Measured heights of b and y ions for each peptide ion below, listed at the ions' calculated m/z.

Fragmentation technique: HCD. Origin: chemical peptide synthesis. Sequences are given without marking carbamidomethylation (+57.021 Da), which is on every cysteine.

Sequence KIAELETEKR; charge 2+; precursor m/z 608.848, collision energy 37
175.1190 : 21 "y1"
242.1863 : 5 "b2"
303.2139 : 23 "y2"
313.2234 : 3 "b3"
432.2565 : 3 "y3"
488.2589 : 3 "y8(2+)"
533.3042 : 13 "y4"
662.3468 : 15 "y5"
775.4308 : 24 "y6"
904.4734 : 21 "y7"
975.5106 : 100 "y8"
1088.5946 : 30 "y9"

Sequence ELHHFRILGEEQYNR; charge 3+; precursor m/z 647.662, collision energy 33
175.1190 : 7 "y1"
289.1619 : 2 "y2"
380.1928 : 14 "b3"
410.7143 : 5 "b6(2+)"
452.2252 : 3 "y3"
467.2563 : 3 "b7(2+)"
523.7983 : 1 "b8(2+)"
561.2829 : 5 "y9(2+)"
580.2838 : 8 "y4"
639.3335 : 10 "y10(2+)"
681.3517 : 3 "b11(2+)"
709.3264 : 7 "y5"
712.8677 : 48 "y11(2+)"
781.3972 : 100 "y12(2+)"
838.3690 : 3 "y6"
849.9266 : 25 "y13(2+)"
895.3904 : 17 "y7"
906.4686 : 1 "y14(2+)"
1008.4745 : 7 "y8"
1121.5586 : 3 "y9"

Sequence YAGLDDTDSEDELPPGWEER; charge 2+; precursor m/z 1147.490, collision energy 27
175.1190 : 1 "y1"
235.1077 : 1 "b2"
292.1292 : 5 "b3"
304.1616 : 2 "y2"
405.2133 : 2 "b4"
433.2041 : 2 "y3"
520.2402 : 1 "b5"
619.2834 : 3 "y4"
635.2672 : 2 "b6"
676.3049 : 4 "y5"
773.3577 : 10 "y6"
851.3417 : 2 "b8"
870.4105 : 100 "y7"
983.4945 : 7 "y8"
1067.4164 : 2 "b10"
1112.5371 : 4 "y9"
1182.4434 : 3 "b11"
1227.5641 : 6 "y10"
1311.4860 : 6 "b12"
1356.6067 : 2 "y11"
1424.5699 : 10 "b13"
1443.6387 : 4 "y12"
1558.6656 : 4 "y13"
1659.7133 : 2 "y14"
1774.7402 : 2 "y15"
1889.7672 : 3 "y16"

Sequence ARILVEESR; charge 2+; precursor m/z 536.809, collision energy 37
175.1190 : 29 "y1"
228.1455 : 19 "b2"
262.1510 : 100 "y2"
341.2296 : 4 "b3"
391.1936 : 16 "y3"
454.3136 : 10 "b4"
501.2906 : 4 "y8(2+)"
520.2361 : 14 "y4"
553.3820 : 14 "b5"
619.3046 : 22 "y5"
682.4246 : 23 "b6"
732.3887 : 25 "y6"
811.4672 : 25 "b7"
845.4727 : 24 "y7"
898.4993 : 4 "b8"

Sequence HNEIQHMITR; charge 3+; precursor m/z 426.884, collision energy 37
175.1190 : 65 "y1"
252.1091 : 52 "b2"
276.1666 : 26 "y2"
329.1787 : 23 "y5(2+)"
380.1803 : 6 "b6(2+)"
381.1517 : 58 "b3"
389.2507 : 61 "y3"
494.2358 : 35 "b4"
520.2912 : 100 "y4"
622.2944 : 32 "b5"
657.3501 : 52 "y5"
785.4087 : 19 "y6"
898.4927 : 6 "y7"

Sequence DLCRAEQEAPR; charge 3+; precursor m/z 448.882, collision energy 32
175.1190 : 16 "y1"
229.1183 : 6 "b2"
272.1717 : 12 "y2"
273.1287 : 1 "b4(2+)"
343.2088 : 21 "y3"
437.1978 : 1 "b7(2+)"
472.2514 : 19 "y4"
478.7491 : 10 "y8(2+)"
545.2501 : 3 "b4"
558.7643 : 100 "y9(2+)"
600.3100 : 11 "y5"
615.3064 : 4 "y10(2+)"
616.2872 : 4 "b5"
729.3526 : 2 "y6"
745.3298 : 8 "b6"
800.3897 : 4 "y7"
873.3883 : 2 "b7"

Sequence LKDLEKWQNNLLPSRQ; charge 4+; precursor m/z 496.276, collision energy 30
147.0764 : 2 "y1"
242.1863 : 3 "b2"
244.1348 : 11 "y4(2+)"
357.2133 : 2 "b3"
390.2096 : 4 "y3"
423.8911 : 4 "b10(3+)"
487.2623 : 100 "y4"
578.3115 : 5 "b9(2+)"
599.3399 : 4 "b5"
600.3464 : 6 "y5"
635.3329 : 27 "b10(2+)"
691.8750 : 9 "b11(2+)"
692.3782 : 7 "y11(2+)"

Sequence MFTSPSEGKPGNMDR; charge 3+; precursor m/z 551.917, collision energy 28
175.1190 : 6 "y1"
279.1162 : 21 "b2"
345.1554 : 6 "y6(2+)"
380.1638 : 6 "b3"
421.1864 : 1 "y3"
437.7136 : 3 "y8(2+)"
502.2349 : 6 "y9(2+)"
545.7509 : 6 "y10(2+)"
592.2508 : 2 "y5"
594.2773 : 82 "y11(2+)"
637.7933 : 41 "y12(2+)"
688.3171 : 100 "y13(2+)"
689.3035 : 46 "y6"
761.8514 : 37 "y14(2+)"
817.3985 : 2 "y7"
874.4200 : 6 "y8"
1187.5474 : 2 "y11"

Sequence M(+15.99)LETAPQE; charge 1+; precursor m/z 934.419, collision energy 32
261.1267 : 19 "b2"
276.1190 : 9 "y2"
373.1718 : 100 "y3"
390.1693 : 15 "b3"
444.2089 : 10 "y4"
491.2170 : 12 "b4"

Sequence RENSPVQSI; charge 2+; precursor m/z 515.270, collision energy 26
132.1019 : 17 "y1"
219.1339 : 69 "y2"
292.6430 : 27 "b5(2+)"
342.1772 : 16 "b6(2+)"
347.1925 : 14 "y3"
400.1939 : 3 "b3"
406.2065 : 13 "b7(2+)"
449.7225 : 24 "b8(2+)"
487.2259 : 23 "b4"
543.3137 : 4 "y5"
584.2787 : 2 "b5"
683.3471 : 95 "b6"
811.4057 : 100 "b7"
898.4377 : 19 "b8"

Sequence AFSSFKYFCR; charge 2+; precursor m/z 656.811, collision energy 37
175.1190 : 21 "y1"
219.1128 : 48 "b2"
306.1448 : 11 "b3"
335.1496 : 11 "y2"
387.1918 : 11 "y5(2+)"
393.1768 : 2 "b4"
460.7260 : 5 "y6(2+)"
482.2180 : 34 "y3"
504.2420 : 6 "y7(2+)"
547.7581 : 16 "y8(2+)"
621.2922 : 7 "y9(2+)"
645.2814 : 100 "y4"
773.3763 : 57 "y5"
831.4036 : 1 "b7"
920.4447 : 34 "y6"
1007.4767 : 30 "y7"
1094.5088 : 60 "y8"
1241.5771 : 2 "y9"

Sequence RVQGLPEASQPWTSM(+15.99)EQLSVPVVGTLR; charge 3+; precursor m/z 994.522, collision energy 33
175.1190 : 21 "y1"
256.1768 : 4 "b2"
288.2030 : 5 "y2"
371.2345 : 3 "y7(2+)"
384.2354 : 7 "b3"
441.2568 : 4 "b4"
446.2722 : 19 "y4"
545.3406 : 11 "y5"
554.3409 : 36 "b5"
644.4090 : 3 "y6"
741.4617 : 100 "y7"
780.4363 : 20 "b7"
840.5302 : 17 "y8"
851.4734 : 9 "b8"
927.5622 : 53 "y9"
938.5054 : 15 "b9"
1040.6462 : 26 "y10"
1066.5640 : 54 "b10"
1168.7048 : 11 "y11"
1297.7474 : 8 "y12"
1349.6960 : 8 "b12"
1450.7438 : 4 "b13"
1531.8148 : 3 "y14"
1537.7758 : 4 "b14"